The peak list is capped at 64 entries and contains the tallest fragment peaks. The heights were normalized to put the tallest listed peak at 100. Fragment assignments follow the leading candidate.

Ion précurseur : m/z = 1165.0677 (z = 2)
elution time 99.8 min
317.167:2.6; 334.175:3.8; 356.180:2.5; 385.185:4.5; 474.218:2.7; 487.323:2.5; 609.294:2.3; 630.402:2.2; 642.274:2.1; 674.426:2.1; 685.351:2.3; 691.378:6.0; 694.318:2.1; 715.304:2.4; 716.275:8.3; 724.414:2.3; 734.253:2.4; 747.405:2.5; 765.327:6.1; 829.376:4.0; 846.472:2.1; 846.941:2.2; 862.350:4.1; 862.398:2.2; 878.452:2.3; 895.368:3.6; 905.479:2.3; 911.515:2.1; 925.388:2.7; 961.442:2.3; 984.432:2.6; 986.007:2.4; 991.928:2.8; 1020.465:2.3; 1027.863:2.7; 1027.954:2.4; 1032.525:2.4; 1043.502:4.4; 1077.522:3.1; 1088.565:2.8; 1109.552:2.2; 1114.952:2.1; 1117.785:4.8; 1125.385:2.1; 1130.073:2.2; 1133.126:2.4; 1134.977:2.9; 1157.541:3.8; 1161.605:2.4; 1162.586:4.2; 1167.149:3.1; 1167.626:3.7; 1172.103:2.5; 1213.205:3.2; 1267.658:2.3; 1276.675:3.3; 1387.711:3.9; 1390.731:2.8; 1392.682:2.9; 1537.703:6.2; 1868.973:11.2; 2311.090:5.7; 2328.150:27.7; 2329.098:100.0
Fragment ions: 691.378: y6 | 1162.586: y10 | 334.175: b3 +VFS | 765.327: b7 | 895.368: b8-NH3
Putative IDs:
  VFSMANDFAAIEENVLC[Carbamidomethyl]SALK - 0.60

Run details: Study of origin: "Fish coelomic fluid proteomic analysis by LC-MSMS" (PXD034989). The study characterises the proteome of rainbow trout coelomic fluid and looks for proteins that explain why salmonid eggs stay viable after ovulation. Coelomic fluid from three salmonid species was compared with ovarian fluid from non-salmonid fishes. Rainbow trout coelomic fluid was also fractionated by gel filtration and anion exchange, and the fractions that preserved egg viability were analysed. The protease here was trypsin. The instrument in this experiment was timsTOF Pro.